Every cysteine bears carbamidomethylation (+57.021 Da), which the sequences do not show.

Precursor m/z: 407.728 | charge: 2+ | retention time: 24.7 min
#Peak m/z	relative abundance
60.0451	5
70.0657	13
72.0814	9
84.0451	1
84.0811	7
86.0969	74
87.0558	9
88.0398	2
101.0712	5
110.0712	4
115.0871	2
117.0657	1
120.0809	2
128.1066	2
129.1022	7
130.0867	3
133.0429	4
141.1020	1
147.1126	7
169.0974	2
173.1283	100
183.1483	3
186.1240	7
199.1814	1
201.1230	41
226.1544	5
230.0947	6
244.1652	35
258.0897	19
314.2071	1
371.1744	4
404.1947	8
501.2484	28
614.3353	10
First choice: SLLPCPK, probability 0.99
Modifications: only the fixed ones
Intensity explained: 88%
Residues the ladder does not order: S1-L2
Assignments: 60.0451 = a1, 70.0657 = immonium P, 84.0811 = immonium K-NH3, 86.0969 = immonium L/I, 129.1022 = y1-H2O, 130.0867 = y1-NH3, 133.0429 = immonium C(cam), 147.1126 = y1, 173.1283 = a2, 201.1230 = b2, 226.1544 = y2-H2O, 230.0947 = PC-CO internal, 244.1652 = y2, 258.0897 = PC internal, 314.2071 = b3, 371.1744 = LPC internal, 404.1947 = y3, 501.2484 = y4, 614.3353 = y5

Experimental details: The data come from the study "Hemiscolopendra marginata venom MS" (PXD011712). The specimen is from Hemiscolopendra marginata. The sample: material: whole venom; treatment: spiked with E. coli protein standards. The protein sample was treated with trypsin for digestion. Recorded on Q Exactive.